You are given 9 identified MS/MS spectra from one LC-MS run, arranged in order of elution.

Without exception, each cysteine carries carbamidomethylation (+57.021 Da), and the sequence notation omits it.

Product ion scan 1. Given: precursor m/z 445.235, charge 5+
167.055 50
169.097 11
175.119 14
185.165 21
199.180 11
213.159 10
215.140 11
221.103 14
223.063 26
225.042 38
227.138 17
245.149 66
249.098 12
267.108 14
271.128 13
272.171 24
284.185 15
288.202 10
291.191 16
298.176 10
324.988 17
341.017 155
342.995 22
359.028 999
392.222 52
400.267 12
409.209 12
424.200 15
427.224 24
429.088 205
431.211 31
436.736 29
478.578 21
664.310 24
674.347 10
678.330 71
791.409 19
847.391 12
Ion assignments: 175.119 -> y1, 272.171 -> y2, 400.267 -> y3, 478.578 -> y13^3, 267.108 -> b2, 249.098 -> b2-H2O
Top candidate: EHGPVGLVHVGAHTNTTDKPR
Reliability: 90%

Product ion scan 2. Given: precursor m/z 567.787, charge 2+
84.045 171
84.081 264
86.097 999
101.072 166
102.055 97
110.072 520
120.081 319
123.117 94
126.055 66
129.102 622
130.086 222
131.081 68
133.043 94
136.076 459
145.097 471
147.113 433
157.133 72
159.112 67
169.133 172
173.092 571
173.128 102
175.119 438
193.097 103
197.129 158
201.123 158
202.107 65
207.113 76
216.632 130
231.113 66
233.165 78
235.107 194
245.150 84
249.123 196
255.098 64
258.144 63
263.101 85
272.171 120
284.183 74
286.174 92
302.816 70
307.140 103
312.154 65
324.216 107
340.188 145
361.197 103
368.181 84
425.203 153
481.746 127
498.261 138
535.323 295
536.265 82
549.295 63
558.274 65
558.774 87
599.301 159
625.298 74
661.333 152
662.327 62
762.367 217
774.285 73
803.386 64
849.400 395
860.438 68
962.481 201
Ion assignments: 175.119 -> y1, 361.197 -> y2, 498.261 -> y3, 599.301 -> y4, 762.367 -> y5, 849.400 -> y6, 425.203 -> y6^2, 962.481 -> y7, 481.746 -> y7^2, 173.092 -> b2, 286.174 -> b3, 536.265 -> b5, 145.097 -> a2, 558.774 -> prec-H2O^2, 173.128 -> internal-LS-CO, 201.123 -> internal-LS, 86.097 -> imm L/I, 110.072 -> imm H, 136.076 -> imm Y
Top candidate: TALSYTHWR
Reliability: 99%

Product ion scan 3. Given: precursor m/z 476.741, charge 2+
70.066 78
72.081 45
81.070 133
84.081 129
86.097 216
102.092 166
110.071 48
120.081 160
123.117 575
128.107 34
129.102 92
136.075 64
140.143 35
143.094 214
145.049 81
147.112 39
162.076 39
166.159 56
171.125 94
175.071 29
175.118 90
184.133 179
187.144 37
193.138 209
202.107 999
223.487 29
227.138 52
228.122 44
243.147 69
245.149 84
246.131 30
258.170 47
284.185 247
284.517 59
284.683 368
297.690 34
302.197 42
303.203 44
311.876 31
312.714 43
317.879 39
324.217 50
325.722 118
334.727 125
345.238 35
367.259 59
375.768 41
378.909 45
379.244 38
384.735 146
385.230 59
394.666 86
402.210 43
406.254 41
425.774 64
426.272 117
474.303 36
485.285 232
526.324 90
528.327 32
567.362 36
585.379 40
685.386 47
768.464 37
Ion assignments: 175.118 -> y1, 474.303 -> y4, 175.071 -> a2, 72.081 -> imm V, 86.097 -> imm L/I, 120.081 -> imm F
Top candidate: DSFESVIR
Reliability: 85%
Alternatives: none of these (prob. 15%)

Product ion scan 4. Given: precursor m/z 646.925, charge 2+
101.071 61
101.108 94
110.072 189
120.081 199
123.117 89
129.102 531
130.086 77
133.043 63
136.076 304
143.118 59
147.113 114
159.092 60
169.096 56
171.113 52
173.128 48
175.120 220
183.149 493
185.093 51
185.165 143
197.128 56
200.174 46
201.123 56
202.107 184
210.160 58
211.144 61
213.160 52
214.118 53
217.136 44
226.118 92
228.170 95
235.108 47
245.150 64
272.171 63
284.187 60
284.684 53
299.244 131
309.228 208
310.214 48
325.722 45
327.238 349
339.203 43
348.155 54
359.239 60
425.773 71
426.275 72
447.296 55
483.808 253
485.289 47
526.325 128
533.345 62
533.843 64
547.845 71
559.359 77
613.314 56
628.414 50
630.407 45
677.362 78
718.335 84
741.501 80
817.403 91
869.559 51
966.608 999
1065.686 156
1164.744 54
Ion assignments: 175.120 -> y1, 628.414 -> y5, 741.501 -> y6, 869.559 -> y7, 966.608 -> y8, 483.808 -> y8^2, 1065.686 -> y9, 533.345 -> y9^2, 1164.744 -> y10, 228.170 -> b2, 327.238 -> b3, 210.160 -> b2-H2O, 211.144 -> b2-NH3, 309.228 -> b3-H2O, 310.214 -> b3-NH3, 101.108 -> a1, 200.174 -> a2, 299.244 -> a3, 339.203 -> internal-PQL, 101.071 -> imm Q, 533.843 -> y9^2 13C
Top candidate: KVVPQLVQILR
Reliability: 99%

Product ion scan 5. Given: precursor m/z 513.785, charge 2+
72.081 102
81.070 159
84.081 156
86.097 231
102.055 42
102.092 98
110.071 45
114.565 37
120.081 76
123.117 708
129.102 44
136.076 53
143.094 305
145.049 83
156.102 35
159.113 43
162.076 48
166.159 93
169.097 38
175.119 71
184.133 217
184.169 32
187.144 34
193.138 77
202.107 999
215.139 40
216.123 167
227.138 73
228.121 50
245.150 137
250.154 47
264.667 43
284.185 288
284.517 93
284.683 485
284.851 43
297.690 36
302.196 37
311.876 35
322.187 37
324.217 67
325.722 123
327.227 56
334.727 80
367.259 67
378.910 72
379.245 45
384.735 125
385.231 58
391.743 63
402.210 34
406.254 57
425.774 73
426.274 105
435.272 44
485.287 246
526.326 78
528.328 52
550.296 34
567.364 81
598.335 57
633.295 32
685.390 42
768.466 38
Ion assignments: 175.119 -> y1, 322.187 -> y2, 598.335 -> y4, 169.097 -> b2-H2O, 159.113 -> a2, 72.081 -> imm V, 86.097 -> imm L/I, 102.055 -> imm E, 120.081 -> imm F, 136.076 -> imm Y
Top candidate: VSEILYFR
Reliability: 90%

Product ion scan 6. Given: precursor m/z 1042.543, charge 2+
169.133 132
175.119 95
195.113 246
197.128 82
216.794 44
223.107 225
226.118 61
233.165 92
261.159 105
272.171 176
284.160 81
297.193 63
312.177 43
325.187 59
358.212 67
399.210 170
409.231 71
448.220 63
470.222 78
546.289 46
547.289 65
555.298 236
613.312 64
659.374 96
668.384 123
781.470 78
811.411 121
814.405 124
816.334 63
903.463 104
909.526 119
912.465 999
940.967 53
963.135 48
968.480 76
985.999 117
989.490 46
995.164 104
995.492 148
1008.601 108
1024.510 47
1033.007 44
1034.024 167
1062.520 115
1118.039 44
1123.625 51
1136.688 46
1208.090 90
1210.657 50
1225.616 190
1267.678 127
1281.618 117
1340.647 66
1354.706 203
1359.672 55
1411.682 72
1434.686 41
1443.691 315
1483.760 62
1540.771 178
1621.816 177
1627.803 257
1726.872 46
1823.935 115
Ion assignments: 175.119 -> y1, 312.177 -> y2, 399.210 -> y3, 555.298 -> y5, 668.384 -> y6, 781.470 -> y7, 909.526 -> y8, 1008.601 -> y9, 1123.625 -> y10, 1210.657 -> y11, 1267.678 -> y12, 1354.706 -> y13, 1483.760 -> y14, 1540.771 -> y15, 1627.803 -> y16, 814.405 -> y16^2, 1726.872 -> y17, 1823.935 -> y18, 912.465 -> y18^2, 985.999 -> y19^2, 261.159 -> b2, 358.212 -> b3, 903.463 -> y18-H2O^2, 233.165 -> a2, 1034.024 -> prec-NH3^2, 169.133 -> internal-PV-CO, 197.128 -> internal-PV, 284.160 -> internal-PVS, 470.222 -> internal-PVSGE
Top candidate: IFPVSGESGSDVQLLGVSHR
Reliability: 99%

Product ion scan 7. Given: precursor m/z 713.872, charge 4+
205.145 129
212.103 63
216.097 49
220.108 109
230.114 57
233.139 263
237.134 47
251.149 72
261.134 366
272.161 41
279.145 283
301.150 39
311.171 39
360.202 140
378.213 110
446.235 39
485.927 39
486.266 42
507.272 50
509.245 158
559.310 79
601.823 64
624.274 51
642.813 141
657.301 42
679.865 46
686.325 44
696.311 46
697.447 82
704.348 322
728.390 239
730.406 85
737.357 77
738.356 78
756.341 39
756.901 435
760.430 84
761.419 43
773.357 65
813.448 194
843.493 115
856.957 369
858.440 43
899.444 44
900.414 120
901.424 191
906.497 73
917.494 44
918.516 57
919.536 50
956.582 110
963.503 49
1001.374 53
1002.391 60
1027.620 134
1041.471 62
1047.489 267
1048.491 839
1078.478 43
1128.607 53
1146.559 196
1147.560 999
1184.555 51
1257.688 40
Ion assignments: 760.430 -> y6, 601.823 -> y10^2, 679.865 -> y12^2, 728.390 -> y13^2, 485.927 -> y13^3, 756.901 -> y14^2, 813.448 -> y15^2, 856.957 -> y16^2, 906.497 -> y17^2, 963.503 -> y18^2, 773.357 -> b7, 1041.471 -> b10, 858.440 -> y7-NH3, 756.341 -> b7-NH3, 212.103 -> internal-GPG, 301.150 -> internal-NVS, 311.171 -> internal-PNV, 486.266 -> y13^3 13C
Top candidate: IGQNCSIGPNVSLGPGVVVEDGVCIRR
Reliability: 90%
Likely interfering peptide: AVTQALLNNLEIK (2+, m/z 713.92): 272.161 -> b3, 730.406 -> y6, 843.493 -> y7, 956.582 -> y8, 1027.620 -> y9

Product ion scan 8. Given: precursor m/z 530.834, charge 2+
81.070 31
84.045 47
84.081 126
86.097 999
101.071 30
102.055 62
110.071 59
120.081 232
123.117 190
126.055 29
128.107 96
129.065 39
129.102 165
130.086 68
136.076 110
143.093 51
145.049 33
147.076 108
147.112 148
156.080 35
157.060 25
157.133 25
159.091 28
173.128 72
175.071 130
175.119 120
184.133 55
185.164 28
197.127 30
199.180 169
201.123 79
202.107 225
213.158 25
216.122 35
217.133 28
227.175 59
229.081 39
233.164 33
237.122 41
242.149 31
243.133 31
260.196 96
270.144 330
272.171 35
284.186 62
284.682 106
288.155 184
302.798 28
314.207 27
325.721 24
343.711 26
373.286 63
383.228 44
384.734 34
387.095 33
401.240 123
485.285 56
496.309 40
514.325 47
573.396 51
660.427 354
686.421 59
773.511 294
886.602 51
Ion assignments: 147.112 -> y1, 260.196 -> y2, 573.396 -> y5, 660.427 -> y6, 773.511 -> y7, 886.602 -> y8, 175.071 -> b2, 288.155 -> b3, 401.240 -> b4, 129.102 -> y1-H2O, 130.086 -> y1-NH3, 157.060 -> b2-H2O, 270.144 -> b3-H2O, 383.228 -> b4-H2O, 147.076 -> a2, 173.128 -> internal-SI-CO, 199.180 -> internal-II-CO, 201.123 -> internal-SI, 227.175 -> internal-II, 314.207 -> internal-SII, 84.081 -> imm K-NH3, 86.097 -> imm L/I
Top candidate: SSIISSILLK
Reliability: 99%

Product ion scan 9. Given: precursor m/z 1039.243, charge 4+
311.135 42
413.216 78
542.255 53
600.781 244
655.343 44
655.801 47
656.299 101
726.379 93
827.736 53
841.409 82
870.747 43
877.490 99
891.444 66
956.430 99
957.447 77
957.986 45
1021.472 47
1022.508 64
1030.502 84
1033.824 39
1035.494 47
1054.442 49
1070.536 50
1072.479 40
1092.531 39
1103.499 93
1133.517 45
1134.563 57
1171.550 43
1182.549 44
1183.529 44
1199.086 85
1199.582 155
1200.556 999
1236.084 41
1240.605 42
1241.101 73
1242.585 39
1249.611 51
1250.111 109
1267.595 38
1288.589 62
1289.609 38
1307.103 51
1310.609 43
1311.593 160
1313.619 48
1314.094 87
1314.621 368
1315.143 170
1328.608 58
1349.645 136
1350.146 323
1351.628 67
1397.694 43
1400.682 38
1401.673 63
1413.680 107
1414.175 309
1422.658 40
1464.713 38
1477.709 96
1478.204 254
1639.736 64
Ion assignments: 413.216 -> y3, 542.255 -> y4, 655.343 -> y5, 726.379 -> y6, 841.409 -> y7, 956.430 -> y8, 1103.499 -> y9, 1200.556 -> y10, 600.781 -> y10^2, 1328.608 -> y11, 877.490 -> b9, 1134.563 -> b20^2, 1199.086 -> b21^2, 1249.611 -> b22^2, 1349.645 -> b24^2, 1413.680 -> b25^2, 1477.709 -> b26^2, 1182.549 -> y10-H2O, 1183.529 -> y10-NH3, 1310.609 -> y11-H2O, 1311.593 -> y11-NH3, 655.801 -> y11-H2O^2, 656.299 -> y11-NH3^2, 1639.736 -> y14-NH3, 1240.605 -> b22-H2O^2, 1241.101 -> b22-NH3^2, 1199.582 -> b21^2 13C, 1250.111 -> b22^2 13C, 1350.146 -> b24^2 13C, 1414.175 -> b25^2 13C, 1478.204 -> b26^2 13C
Top candidate: LTAAQALAHPFFEPFRDPEEETEAQQPFDDALEHEK
Reliability: 90%

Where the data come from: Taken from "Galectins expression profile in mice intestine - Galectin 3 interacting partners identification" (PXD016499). The sample was obtained from Mus musculus. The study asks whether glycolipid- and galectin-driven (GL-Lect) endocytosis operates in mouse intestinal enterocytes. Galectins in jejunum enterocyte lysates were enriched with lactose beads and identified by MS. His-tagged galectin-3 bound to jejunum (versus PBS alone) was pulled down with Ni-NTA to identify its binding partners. Experimental condition: strain: C57BL/6; material: jejunum enterocytes. For digestion, trypsin was used. For these spectra the fragmentation method was HCD.